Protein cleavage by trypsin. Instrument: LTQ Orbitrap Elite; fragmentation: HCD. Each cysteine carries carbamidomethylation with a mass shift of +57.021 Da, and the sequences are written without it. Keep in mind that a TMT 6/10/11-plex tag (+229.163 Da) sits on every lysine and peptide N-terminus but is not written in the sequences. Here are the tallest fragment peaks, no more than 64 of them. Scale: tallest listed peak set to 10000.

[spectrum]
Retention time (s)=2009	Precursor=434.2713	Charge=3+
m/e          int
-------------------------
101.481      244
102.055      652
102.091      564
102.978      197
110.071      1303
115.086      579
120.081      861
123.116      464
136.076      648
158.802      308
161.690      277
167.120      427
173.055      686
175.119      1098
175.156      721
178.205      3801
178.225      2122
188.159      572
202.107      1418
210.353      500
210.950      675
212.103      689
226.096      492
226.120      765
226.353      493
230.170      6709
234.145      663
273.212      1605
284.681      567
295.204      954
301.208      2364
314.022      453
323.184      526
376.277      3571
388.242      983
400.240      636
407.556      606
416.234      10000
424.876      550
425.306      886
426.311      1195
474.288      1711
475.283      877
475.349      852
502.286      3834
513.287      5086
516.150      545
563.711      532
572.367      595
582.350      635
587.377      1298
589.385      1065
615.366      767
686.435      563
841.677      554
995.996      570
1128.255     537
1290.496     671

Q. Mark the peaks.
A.
m/z 230.170: cleaved tag
m/z 273.212: a1
m/z 301.208: b1
m/z 376.277: y1
m/z 388.242: b2
m/z 474.288: a3
m/z 475.349: y2
m/z 502.286: b3
m/z 572.367: y3-NH3
m/z 587.377: a4
m/z 589.385: y3
m/z 615.366: b4
m/z 686.435: y4

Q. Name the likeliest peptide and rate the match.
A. ASNLPNVK (99%)